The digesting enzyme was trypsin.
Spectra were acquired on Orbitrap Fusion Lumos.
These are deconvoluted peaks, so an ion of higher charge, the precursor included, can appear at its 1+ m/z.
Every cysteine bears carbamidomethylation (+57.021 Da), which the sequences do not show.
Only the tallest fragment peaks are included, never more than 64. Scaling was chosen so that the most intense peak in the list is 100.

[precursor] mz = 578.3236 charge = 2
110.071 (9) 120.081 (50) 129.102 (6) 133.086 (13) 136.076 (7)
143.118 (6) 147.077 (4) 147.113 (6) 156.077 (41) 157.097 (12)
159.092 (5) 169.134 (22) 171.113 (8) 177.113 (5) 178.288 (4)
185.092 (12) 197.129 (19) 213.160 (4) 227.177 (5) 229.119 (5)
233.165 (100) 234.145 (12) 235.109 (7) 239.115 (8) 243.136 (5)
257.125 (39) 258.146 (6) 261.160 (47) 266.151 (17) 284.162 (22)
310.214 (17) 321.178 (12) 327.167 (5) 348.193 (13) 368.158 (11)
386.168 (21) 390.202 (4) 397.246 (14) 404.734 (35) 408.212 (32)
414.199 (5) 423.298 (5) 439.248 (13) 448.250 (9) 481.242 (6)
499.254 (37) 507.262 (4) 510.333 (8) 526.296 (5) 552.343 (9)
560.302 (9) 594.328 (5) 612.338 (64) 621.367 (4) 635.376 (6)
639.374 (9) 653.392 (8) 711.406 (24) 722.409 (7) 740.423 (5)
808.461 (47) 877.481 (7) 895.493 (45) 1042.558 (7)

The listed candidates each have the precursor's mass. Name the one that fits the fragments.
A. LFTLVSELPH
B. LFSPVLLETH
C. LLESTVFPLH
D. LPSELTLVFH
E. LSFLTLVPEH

LFSPVLLETH, listed as B.

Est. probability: 0.99
Annotation:
- 156.08: y1
- 257.13: y2
- 386.17: y3
- 499.25: y4
- 612.34: y5
- 711.41: y6
- 808.46: y7
- 404.73: y7++
- 895.49: y8
- 448.25: y8++
- 1042.56: y9
- 261.16: b2
- 348.19: b3
- 239.12: y2-H2O
- 368.16: y3-H2O
- 481.24: y4-H2O
- 594.33: y5-H2O
- 877.48: y8-H2O
- 439.25: y8-H2O++
- 233.17: a2
- 157.10: internal SP-CO
- 169.13: internal PV-CO
- 185.09: internal SP
- 197.13: internal PV
- 213.16: internal VL
- 227.18: internal LL
- 235.11: internal FS
- 243.14: internal LE
- 266.15: internal SPV-H2O
- 284.16: internal SPV
- 310.21: internal PVL
- 397.25: internal SPVL
- 423.30: internal PVLL
- 552.34: internal PVLLE
- 653.39: internal PVLLET
- 110.07: imm H
- 120.08: imm F